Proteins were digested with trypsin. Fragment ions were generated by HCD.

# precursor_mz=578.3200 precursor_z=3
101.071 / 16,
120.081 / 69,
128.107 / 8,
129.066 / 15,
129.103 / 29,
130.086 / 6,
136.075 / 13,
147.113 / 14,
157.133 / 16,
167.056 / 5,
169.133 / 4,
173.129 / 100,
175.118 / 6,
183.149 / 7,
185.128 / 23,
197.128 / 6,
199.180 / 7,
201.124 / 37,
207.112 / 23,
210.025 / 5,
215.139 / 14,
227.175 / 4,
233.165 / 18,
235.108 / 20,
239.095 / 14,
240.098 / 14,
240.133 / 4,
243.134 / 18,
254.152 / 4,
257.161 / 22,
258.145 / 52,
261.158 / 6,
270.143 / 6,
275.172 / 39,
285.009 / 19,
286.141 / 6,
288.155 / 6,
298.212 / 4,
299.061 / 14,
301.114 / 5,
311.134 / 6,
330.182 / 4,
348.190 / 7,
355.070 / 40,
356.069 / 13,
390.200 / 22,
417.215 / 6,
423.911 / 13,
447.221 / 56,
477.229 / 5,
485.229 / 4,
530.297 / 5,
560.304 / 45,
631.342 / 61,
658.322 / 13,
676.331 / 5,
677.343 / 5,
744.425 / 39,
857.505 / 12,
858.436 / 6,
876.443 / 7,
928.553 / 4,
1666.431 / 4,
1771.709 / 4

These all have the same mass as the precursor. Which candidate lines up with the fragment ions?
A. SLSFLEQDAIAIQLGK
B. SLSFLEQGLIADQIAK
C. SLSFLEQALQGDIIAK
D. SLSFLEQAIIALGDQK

Candidate D: SLSFLEQAIIALGDQK. The counts of b and y ions that match are 5 for A, 5 for B, 8 for C and 13 for D.

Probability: 0.99
Assigned peaks:
- 101.071: imm Q
- 120.081: imm F
- 129.103: y_1-H2O
- 130.086: y_1-NH3
- 147.113: y_1
- 157.133: internal AI-CO
- 173.129: a_2
- 185.128: internal AI
- 199.180: internal II-CO
- 201.124: b_2
- 207.112: internal SF-CO
- 215.139: internal LE-CO
- 227.175: internal II
- 233.165: internal FL-CO
- 235.108: internal SF
- 243.134: internal LE
- 257.161: y_2-H2O
- 258.145: y_2-NH3
- 261.158: internal FL
- 270.143: b_3-H2O
- 275.172: y_2
- 286.141: internal LGD
- 288.155: b_3
- 298.212: internal AII
- 301.114: internal GDQ
- 330.182: internal LSF-H2O
- 348.190: internal LSF
- 390.200: y_3
- 417.215: b_4-H2O
- 447.221: y_4
- 530.297: b_5-H2O
- 560.304: y_5
- 631.342: y_6
- 677.343: b_6
- 744.425: y_7
- 857.505: y_8
- 858.436: b_8-H2O
- 876.443: b_8
- 928.553: y_9